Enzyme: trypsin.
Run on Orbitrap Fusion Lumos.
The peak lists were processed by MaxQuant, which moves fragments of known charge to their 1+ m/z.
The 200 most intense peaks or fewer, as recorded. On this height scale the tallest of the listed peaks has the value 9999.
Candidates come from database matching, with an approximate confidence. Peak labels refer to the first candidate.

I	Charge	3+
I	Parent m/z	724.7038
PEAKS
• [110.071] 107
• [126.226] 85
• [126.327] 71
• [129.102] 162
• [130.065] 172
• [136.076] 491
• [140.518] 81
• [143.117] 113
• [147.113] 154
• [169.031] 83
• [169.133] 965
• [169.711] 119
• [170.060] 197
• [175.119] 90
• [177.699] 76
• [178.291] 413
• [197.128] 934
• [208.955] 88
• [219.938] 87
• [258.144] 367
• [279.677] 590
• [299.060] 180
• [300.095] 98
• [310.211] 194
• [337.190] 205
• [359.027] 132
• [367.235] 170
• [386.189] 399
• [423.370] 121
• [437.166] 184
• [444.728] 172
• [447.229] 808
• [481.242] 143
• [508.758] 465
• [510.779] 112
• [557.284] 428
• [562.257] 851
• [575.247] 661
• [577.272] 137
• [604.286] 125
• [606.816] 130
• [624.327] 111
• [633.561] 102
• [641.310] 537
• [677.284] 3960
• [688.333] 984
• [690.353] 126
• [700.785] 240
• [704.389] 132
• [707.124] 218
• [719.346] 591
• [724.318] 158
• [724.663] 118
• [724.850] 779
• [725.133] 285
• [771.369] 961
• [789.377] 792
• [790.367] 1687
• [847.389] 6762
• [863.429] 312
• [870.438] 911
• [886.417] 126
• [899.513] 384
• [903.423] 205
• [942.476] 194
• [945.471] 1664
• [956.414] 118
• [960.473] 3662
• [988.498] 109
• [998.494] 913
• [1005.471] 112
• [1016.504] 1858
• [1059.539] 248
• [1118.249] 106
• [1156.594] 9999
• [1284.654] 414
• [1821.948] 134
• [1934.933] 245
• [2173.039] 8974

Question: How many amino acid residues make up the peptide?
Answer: 22 residues long.

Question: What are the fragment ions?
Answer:
175.119  y1
197.128  b2-CH4SO
258.144  int(TVG)
310.211  int(PVI)
367.235  int(PVIG)
447.229  y5
562.257  y6
575.247  b5
677.284  y7
688.333  b6
771.369  b7-H2O
789.377  b7
790.367  y8
847.389  y9
870.438  b8-H2O
945.471  b9
960.473  y10
998.494  b10-H2O
1016.504  b10
1059.539  y11
1156.594  y12
1284.654  y14

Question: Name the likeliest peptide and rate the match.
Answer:
- IM(ox)DQAITVGAPVIGLN(deam)DSGGAR | 99%